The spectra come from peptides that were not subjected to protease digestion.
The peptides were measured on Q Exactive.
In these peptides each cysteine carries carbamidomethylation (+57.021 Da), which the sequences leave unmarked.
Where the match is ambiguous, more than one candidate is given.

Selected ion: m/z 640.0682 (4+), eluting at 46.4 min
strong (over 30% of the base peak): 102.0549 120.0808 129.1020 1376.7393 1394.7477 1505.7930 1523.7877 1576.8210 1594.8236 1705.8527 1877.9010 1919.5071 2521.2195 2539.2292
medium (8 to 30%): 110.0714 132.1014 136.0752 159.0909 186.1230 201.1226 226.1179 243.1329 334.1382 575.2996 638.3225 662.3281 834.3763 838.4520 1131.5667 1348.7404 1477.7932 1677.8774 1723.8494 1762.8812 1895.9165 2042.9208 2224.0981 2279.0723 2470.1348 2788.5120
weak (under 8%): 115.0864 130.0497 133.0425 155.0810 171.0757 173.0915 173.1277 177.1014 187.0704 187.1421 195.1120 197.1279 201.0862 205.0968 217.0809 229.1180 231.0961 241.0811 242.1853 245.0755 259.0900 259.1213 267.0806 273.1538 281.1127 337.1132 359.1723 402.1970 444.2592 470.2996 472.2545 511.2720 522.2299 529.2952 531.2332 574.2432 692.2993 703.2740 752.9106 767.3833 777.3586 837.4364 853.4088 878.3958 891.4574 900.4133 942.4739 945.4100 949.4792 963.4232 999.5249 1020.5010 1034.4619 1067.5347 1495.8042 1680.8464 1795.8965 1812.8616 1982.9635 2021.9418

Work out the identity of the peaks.
m/z 102.05: a1
m/z 110.07: H immonium
m/z 120.08: F immonium
m/z 132.10: y1
m/z 173.09: EA-CO internal
m/z 177.10: GF-CO internal
m/z 186.12: KG internal
m/z 187.07: b2
m/z 201.09: EA internal
m/z 205.10: GF internal
m/z 231.10: EE-CO internal
m/z 241.08: EE-H2O internal
m/z 242.19: LK internal
m/z 243.13: y2-H2O
m/z 259.09: EE internal
m/z 273.15: SGK internal
m/z 334.14: b3
m/z 402.20: SGKE internal
m/z 575.30: y5
m/z 662.33: y6
m/z 777.36: y7
m/z 834.38: y8
m/z 945.41: y9-H2O
m/z 963.42: y9
m/z 1034.46: y10
m/z 1376.74: b12-H2O
m/z 1394.75: b12
m/z 1495.80: a13
m/z 1505.79: b13-H2O
m/z 1523.79: b13
m/z 1576.82: b14-H2O
m/z 1594.82: b14
m/z 1705.85: b15-H2O
m/z 1723.85: b15
m/z 1762.88: b16-H2O
m/z 1877.90: b17-H2O
m/z 1895.92: b17
m/z 1982.96: b18
m/z 2021.94: b19-H2O
m/z 2224.10: y20
m/z 2279.07: b21-H2O

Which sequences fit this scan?
EGFLKGLLQRDHEAEGDSGKEEL (almost certain)